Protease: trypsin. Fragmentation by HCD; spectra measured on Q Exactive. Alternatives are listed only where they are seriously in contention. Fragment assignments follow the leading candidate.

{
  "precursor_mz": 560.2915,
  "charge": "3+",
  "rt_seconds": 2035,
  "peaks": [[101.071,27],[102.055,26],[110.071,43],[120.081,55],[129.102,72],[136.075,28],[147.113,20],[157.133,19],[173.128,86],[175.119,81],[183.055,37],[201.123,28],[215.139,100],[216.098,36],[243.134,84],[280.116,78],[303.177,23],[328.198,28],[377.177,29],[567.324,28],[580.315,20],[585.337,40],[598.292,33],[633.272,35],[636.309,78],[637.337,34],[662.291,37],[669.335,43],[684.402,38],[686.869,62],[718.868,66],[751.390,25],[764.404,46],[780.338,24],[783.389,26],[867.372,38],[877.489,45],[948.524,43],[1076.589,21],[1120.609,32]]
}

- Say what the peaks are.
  {"y1": 175.12, "y5": 636.31, "y6": 764.40, "y7": 877.49, "y8": 948.52, "y9": 1076.59, "y11++": 669.34, "y12++": 718.87, "y13++": 783.39, "b2": 243.13, "y11-CH4SO++": 637.34, "y12-CH4SO++": 686.87, "y13-CH4SO++": 751.39, "a2": 215.14, "imm. Q": 101.07, "imm. E": 102.06, "imm. F": 120.08}

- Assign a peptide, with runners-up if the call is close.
  * LEVNM[+15.9949]QALKGQFER - 99%

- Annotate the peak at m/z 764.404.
  The ion observed at m/z 764.404 is y6. It represents the last 6 residues (KGQFER), charge 1+.

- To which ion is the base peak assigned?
  Identity of m/z 215.139: a2 - the first 2 residues (LE), charge 1+, minus CO.

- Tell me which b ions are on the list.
  b2.

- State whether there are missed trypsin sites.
  Yes, 1: after K9.